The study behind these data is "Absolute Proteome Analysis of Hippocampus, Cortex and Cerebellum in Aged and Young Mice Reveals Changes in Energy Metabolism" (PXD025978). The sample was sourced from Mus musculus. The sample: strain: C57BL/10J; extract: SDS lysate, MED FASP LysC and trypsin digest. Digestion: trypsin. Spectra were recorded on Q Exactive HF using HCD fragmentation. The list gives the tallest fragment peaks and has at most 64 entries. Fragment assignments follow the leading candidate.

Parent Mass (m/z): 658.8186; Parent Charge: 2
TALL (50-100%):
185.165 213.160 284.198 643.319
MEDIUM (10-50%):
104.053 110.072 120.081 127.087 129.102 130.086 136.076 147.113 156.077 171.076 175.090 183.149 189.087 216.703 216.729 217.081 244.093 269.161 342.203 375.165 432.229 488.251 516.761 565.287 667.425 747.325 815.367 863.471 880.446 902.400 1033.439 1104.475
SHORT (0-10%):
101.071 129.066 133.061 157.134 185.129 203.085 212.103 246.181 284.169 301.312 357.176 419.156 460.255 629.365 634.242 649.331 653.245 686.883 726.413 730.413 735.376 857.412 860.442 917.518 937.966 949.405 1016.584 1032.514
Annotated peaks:
156.077: y1 +H
269.161: y2 +L
643.319: y5 +PNY
815.367: y7 +GD
902.400: y8 +S
1033.439: y9 +M
1104.475: y10 +A
213.160: b2 +VL
284.198: b3 +A
185.165: a2
157.134: int. LA-CO
175.090: int. AM-CO
185.129: int. LA
203.085: int. AM
212.103: int. PN
375.165: int. PNY
488.251: int. PNYL
104.053: M immonium
110.072: H immonium
136.076: Y immonium
Match: VLAMSGDPNYLH
Confidence in the match: firm
Competing matches: none close
PTMs: none | Formula: C58H89N15O18S | Calculated mass: 1315.6231 Da | Bonds covered: 7 of 11 | Protein match: Serine/threonine-protein phosphatase 2A 65 kDa regulatory subunit A alpha isoform (Ppp2r1a, Q76MZ3) | Neutral mass: 1315.623 Da | Peptide ends: one end was not made by the enzyme | Order not shown by the fragments: V1-L2, G6-D7, P8-Y10